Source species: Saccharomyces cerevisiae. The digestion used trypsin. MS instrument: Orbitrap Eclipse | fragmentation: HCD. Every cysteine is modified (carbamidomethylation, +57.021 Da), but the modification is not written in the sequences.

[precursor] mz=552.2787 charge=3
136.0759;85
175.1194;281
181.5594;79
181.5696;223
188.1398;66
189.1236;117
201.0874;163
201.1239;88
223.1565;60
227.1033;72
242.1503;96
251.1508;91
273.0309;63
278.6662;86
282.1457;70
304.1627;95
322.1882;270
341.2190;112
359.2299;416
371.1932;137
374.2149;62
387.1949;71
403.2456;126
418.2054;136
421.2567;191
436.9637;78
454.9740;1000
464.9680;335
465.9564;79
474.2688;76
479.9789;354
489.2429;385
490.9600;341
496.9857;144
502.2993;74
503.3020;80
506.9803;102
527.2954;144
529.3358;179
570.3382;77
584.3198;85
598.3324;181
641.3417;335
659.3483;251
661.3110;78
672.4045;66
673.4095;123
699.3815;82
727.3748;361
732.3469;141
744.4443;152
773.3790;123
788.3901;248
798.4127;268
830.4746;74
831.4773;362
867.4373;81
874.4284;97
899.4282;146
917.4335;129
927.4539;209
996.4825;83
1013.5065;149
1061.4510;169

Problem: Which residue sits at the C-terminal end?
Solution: R, arginine.

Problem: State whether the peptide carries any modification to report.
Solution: Yes, the peptide bears acetylation on K3 and acetylation on K9.

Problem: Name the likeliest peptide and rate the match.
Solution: HLK[Acetyl]YGPEEK[Acetyl]ANER
Est. probability: 0.90

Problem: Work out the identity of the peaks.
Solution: 136.0759 imm. Y, 175.1194 y1, 223.1565 a2, 251.1508 b2, 304.1627 y2, 371.1932 EK[Acetyl]A internal, 403.2456 b3-H2O, 418.2054 y3, 421.2567 b3, 489.2429 y4, 584.3198 b4, 641.3417 b5, 659.3483 y5, 732.3469 b12-NH3^2+, 788.3901 y6, 867.4373 b7, 899.4282 y7-H2O, 917.4335 y7, 996.4825 b8

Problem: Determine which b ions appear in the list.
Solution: b2, b3, b4, b5, b7 and b8.

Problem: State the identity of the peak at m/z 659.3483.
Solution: The signal at m/z 659.3483 corresponds to y5, namely the last 5 residues (KANER), charge 1+.

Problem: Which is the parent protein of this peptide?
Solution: Phosphoglycerate mutase 3 (GPM3, Q12326), residues 184 to 196.